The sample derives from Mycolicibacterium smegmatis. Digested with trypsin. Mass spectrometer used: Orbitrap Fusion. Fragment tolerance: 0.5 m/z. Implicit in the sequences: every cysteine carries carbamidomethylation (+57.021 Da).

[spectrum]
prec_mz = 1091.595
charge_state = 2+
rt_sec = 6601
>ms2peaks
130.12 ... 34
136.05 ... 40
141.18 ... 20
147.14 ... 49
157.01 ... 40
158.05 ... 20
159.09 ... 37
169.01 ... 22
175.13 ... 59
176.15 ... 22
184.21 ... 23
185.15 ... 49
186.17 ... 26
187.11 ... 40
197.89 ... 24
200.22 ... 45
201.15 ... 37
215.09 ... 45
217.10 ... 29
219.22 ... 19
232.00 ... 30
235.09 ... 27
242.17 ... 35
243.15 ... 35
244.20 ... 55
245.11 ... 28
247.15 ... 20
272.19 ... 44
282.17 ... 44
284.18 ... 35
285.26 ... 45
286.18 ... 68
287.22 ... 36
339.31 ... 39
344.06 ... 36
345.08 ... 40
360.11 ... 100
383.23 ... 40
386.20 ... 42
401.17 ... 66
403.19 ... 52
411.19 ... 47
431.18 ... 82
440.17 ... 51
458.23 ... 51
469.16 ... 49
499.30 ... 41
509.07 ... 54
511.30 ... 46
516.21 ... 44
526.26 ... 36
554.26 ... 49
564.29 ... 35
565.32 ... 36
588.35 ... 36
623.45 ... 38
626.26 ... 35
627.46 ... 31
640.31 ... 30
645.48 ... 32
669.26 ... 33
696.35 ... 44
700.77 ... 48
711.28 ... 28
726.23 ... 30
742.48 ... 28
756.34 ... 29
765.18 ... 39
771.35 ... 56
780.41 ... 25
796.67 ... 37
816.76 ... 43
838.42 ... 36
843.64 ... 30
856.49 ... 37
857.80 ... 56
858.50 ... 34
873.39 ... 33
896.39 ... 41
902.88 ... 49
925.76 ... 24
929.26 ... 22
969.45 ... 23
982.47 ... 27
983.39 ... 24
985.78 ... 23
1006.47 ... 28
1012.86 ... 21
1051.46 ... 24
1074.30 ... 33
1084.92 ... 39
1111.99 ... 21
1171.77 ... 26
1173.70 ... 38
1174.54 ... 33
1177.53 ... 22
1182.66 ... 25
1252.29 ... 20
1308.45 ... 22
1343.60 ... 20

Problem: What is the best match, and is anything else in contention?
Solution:
#1 LMDAITPLAEDGVIWVLTPK, probability 0.99

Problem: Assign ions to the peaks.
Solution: [(147.14, "y1"), (159.09, "immonium W"), (217.10, "a2"), (244.20, "y2"), (245.11, "b2"), (345.08, "y3"), (360.11, "b3"), (431.18, "b4"), (458.23, "y4"), (526.26, "b5-H2O"), (564.29, "y10++"), (742.48, "b7"), (856.49, "y7"), (969.45, "y18++")]

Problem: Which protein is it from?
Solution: DUF3052 domain-containing protein (MSMEI_4221, I7G4W9), residues 77 to 96.

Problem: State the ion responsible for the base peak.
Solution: m/z 360.11 is due to b3, that is, the first 3 residues (LMD), charge 1+.

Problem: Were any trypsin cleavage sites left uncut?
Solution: Missed sites: 0.

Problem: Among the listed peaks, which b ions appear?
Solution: b2, b3, b4 and b7.